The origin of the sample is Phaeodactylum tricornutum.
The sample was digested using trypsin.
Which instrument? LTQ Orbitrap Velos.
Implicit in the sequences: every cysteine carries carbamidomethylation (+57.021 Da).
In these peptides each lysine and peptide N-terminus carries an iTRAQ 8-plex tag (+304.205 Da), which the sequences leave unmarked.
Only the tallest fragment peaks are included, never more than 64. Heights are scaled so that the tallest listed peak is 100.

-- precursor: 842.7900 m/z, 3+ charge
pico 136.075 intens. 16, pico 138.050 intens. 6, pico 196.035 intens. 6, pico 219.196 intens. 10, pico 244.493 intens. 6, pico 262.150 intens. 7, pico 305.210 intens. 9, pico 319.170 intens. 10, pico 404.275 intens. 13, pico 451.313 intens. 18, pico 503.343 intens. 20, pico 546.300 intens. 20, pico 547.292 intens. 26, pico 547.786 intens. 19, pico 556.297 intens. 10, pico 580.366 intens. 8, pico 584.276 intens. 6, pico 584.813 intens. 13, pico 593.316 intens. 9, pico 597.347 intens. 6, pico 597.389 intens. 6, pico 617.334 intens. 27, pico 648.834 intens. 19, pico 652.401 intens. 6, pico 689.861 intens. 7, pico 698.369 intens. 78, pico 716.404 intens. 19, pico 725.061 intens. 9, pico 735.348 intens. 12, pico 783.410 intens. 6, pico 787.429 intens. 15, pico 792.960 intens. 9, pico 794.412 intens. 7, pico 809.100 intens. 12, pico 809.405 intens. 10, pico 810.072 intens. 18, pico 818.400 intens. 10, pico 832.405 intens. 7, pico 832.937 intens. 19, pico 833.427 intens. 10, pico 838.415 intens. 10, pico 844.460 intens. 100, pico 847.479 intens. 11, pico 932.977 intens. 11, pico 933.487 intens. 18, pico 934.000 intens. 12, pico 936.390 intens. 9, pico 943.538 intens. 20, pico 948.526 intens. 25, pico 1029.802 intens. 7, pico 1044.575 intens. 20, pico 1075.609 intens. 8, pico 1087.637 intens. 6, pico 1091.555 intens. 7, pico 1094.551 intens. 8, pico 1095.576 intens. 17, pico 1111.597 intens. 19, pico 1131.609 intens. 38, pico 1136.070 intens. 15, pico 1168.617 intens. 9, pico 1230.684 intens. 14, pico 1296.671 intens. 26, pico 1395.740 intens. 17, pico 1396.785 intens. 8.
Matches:
1. VVSQETYGQVSTVGAVAQVGSR (prob. 99%)
Mods: only the fixed ones | Calculated monoisotopic mass: 2525.3392 Da | Intensity explained: 47% | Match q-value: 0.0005 | Source protein: Mitochondrial processing peptidase (PTTT1_LOCUS19723, A0A8J9X1Y6) | Position in protein: 7-28 | Observed mass: 2525.348 Da | Residues the ladder does not order: S3-E5, Q18-V19, S21-R22
Fragment annotation:
136.08	imm Y
262.15	y2
305.21	whole tag
319.17	y3
404.28	b1
503.34	b2
546.30	y5
617.33	y6
716.40	y7
787.43	y8
844.46	y9
847.48	b5
943.54	y10
948.53	b6
1044.58	y11
1094.55	b7-NH3
1111.60	b7
1131.61	y12
1168.62	b8
1230.68	y13
1296.67	b9
1395.74	b10